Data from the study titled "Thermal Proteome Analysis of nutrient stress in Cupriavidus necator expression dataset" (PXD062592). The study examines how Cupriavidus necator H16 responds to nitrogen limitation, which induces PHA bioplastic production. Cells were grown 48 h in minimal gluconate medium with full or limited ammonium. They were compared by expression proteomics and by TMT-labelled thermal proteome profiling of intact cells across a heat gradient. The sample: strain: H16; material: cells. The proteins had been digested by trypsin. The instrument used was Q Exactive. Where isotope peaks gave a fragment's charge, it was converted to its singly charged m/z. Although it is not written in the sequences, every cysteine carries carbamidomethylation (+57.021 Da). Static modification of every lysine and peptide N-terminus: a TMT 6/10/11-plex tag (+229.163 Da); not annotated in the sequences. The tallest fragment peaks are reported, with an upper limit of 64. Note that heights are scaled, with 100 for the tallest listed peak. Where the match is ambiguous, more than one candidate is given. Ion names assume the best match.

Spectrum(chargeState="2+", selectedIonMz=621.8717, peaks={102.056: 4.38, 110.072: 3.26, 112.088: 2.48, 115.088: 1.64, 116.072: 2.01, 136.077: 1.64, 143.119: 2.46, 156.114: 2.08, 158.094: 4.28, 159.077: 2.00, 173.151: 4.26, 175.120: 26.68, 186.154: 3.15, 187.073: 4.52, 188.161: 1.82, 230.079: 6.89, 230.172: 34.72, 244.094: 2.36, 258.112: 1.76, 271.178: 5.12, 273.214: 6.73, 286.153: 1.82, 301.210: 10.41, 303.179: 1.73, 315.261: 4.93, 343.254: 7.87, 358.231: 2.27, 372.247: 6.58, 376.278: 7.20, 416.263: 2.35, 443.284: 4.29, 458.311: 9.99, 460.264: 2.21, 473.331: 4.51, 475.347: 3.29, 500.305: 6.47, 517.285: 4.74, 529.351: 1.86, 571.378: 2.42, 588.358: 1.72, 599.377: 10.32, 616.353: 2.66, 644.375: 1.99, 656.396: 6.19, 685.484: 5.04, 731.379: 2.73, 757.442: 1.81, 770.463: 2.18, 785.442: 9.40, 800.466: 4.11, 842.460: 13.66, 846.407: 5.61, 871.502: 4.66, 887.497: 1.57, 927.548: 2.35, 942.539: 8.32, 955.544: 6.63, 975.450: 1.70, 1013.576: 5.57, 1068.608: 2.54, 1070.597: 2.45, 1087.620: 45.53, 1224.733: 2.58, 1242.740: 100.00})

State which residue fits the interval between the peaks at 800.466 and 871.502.
A difference of 71.036 is observed; it matches alanine (A), residue mass 71.037.

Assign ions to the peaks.
102.056 immonium E, 112.088 immonium R-NH3, 158.094 y1-NH3, 175.120 y1, 230.172 cleaved tag, 244.094 internal-GEG, 271.178 y2-NH3, 273.214 a1, 301.210 b1, 372.247 b2, 443.284 b3, 458.311 y4, 500.305 b4, 571.378 a5, 599.377 b5, 644.375 y6, 656.396 b6, 757.442 a7, 785.442 b7, 800.466 y8, 842.460 b8, 871.502 y9, 927.548 a9, 942.539 y10, 955.544 b9, 1242.740 prec

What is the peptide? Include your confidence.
{"AAAGVGEGLIR": "very high, 99%"}

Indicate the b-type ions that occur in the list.
b1, b2, b3, b4, b5, b6, b7, b8 and b9.

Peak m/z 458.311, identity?
The peak at m/z 458.311 is assigned to y4, which represents the last 4 residues (GLIR), charge 1+.

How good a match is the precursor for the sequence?
m/z calculated: 621.8720. Resulting error: -0.5 ppm.